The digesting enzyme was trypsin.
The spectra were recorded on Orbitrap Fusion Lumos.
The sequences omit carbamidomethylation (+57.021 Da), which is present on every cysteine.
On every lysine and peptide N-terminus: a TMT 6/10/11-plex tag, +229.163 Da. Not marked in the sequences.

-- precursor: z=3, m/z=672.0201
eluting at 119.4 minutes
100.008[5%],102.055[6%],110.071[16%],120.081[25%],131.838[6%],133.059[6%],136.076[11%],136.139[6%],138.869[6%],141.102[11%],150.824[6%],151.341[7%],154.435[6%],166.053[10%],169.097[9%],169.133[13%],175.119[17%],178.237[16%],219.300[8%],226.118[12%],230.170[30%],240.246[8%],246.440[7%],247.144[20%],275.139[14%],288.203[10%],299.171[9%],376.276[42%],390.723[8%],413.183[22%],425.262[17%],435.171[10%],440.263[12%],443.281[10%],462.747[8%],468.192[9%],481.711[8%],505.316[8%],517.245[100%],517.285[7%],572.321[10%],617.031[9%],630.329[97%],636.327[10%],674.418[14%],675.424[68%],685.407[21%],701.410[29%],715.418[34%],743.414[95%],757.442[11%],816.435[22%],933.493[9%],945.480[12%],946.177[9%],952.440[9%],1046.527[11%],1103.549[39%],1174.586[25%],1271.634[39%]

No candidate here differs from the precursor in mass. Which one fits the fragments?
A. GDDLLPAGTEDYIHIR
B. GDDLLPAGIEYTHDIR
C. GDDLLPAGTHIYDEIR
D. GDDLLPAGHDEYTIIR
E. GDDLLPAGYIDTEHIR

The answer is A. Looking at matched b and y ions, we get 14 for A, 10 for B, 11 for C, 10 for D and 11 for E.

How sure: confident, 99%
Interpreted peaks: {"175.119": "y1", "288.203": "y2", "425.262": "y3", "701.410": "y5", "816.435": "y6", "945.480": "y7", "1046.527": "y8", "1103.549": "y9", "1174.586": "y10", "1271.634": "y11", "636.327": "y11++", "517.245": "b3", "630.329": "b4", "743.414": "b5", "715.418": "a5", "141.102": "int(PA-CO)", "169.097": "int(PA)", "226.118": "int(PAG)", "102.055": "E immonium", "110.071": "H immonium", "136.076": "Y immonium", "230.170": "whole tag"}